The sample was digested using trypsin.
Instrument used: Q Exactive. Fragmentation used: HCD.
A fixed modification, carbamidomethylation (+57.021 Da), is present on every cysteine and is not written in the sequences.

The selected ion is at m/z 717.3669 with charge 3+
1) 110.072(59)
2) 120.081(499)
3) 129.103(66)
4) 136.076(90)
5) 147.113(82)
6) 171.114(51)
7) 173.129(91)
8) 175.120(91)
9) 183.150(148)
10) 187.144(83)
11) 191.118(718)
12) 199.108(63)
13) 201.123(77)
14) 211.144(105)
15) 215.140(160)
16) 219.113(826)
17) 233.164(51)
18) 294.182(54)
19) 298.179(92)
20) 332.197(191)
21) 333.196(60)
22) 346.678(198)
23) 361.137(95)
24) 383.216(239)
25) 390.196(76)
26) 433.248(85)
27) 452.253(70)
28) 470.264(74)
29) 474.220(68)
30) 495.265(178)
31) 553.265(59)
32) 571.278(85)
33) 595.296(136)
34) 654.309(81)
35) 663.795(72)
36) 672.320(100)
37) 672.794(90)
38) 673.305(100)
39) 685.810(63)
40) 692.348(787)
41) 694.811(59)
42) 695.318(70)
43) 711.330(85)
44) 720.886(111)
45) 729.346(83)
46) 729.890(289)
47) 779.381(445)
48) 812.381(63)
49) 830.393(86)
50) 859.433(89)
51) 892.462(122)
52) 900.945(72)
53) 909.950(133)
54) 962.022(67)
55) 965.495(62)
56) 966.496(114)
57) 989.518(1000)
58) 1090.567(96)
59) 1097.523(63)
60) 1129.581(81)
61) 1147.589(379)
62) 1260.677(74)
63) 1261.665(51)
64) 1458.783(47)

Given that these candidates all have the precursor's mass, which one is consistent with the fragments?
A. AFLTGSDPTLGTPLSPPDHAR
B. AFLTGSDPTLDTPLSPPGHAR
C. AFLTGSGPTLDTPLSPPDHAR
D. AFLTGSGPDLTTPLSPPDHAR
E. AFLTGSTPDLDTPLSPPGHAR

Answer: A
b and y ion matches: 21 for A, 12 for B, 17 for C, 17 for D and 10 for E.

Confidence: 99%
Fragment matches: y1 (175.120), y3 (383.216), y5 (595.296), y6 (692.348), y6 2+ (346.678), y7 (779.381), y7 2+ (390.196), y8 (892.462), y9 (989.518), y9 2+ (495.265), y10 (1090.567), y11 (1147.589), y12 (1260.677), y14 (1458.783), y14 2+ (729.890), y17 2+ (859.433), y18 2+ (909.950), y19 2+ (966.496), b2 (219.113), b3 (332.197), b4 (433.248), y11-H2O (1129.581), y14-H2O 2+ (720.886), y18-H2O 2+ (900.945), a2 (191.118), int. LG (171.114), int. LS-CO (173.129), int. PL-CO (183.150), int. LT-CO (187.144), int. PT (199.108), int. LS (201.123), int. PL (211.144), int. LT (215.140), int. PLS (298.179), int. TGSD (361.137), int. PTLGT (470.264), imm(H) (110.072), imm(F) (120.081)